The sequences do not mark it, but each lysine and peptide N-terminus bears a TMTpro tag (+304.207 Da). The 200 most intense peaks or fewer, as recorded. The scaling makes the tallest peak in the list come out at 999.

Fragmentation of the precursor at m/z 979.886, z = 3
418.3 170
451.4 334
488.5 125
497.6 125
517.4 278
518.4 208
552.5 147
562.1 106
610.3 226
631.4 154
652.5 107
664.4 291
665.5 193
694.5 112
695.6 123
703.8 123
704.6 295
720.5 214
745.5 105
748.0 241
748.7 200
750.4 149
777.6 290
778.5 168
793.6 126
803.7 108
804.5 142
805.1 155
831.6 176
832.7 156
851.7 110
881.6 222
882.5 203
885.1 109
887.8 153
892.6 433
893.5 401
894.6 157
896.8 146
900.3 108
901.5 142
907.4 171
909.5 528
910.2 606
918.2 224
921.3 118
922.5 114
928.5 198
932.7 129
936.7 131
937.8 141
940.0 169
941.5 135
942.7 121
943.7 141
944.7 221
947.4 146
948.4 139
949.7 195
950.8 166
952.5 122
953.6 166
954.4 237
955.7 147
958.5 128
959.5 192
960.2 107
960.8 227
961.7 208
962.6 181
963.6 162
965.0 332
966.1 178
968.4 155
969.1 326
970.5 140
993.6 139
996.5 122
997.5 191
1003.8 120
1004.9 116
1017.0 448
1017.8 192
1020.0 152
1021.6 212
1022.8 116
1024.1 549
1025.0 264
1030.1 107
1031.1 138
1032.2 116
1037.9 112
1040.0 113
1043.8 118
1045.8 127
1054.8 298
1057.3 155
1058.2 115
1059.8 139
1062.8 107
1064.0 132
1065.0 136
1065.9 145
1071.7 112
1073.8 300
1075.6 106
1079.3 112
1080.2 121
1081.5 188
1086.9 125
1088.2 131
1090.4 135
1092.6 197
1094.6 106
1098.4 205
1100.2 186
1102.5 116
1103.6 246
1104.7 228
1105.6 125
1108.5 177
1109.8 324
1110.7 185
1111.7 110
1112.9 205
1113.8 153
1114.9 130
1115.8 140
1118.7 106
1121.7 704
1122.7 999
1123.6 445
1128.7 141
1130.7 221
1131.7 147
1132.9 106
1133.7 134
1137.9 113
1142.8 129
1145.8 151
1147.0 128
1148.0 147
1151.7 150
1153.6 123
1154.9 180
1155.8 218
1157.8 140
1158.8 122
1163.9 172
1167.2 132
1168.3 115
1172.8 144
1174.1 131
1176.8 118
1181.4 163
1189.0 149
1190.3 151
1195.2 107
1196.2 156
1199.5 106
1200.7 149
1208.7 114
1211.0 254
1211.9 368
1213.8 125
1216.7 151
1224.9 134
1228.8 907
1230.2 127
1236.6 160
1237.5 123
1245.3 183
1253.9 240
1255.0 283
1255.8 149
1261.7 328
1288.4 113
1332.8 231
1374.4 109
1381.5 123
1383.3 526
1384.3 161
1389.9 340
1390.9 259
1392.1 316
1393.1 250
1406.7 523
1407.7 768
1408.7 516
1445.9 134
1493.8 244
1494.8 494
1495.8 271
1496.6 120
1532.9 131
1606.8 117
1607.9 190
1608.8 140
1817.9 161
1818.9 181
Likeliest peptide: IVFLDTQPILSPSILDHLINNDR
How sure: 0.99
Modified residues: only the fixed ones | Formula: C127[13C]7H218N32[15N]2O39 | Matched intensity: 13% | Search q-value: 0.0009 | Source protein: Nonsense-mediated mRNA decay factor SMG9 (SMG9, Q9H0W8) | Position in protein: 265-287 | Observed mass: 2936.636 Da | Residues the ladder does not order: P8-I9, P12-I14, H17-L18, I19-R23
Peak labels: b1 (418.3), b2 (517.4), y5 (631.4), b3 (664.4), b4 (777.6), b4 isotope (778.5), y7 (881.6), b5 (892.6), y16^2 (909.5), b6 (993.6), y8 (996.5), y9 (1109.8), y9 isotope (1110.7), b7 (1121.7), y20^2 (1137.9), b19^2 or y21^2 (1211.0), y12 (1406.7), y13 (1493.8), y14 (1606.8)

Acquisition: The sample was sourced from Homo sapiens. Sample details: strain: HEK293T; material: cultured cells; extract: AHA-labelled newly synthesized proteins, streptavidin enrichment. The sample was digested using trypsin. Instrument and fragmentation method: Orbitrap Fusion Lumos, CID. Fragment m/z values are accurate only to about 0.5.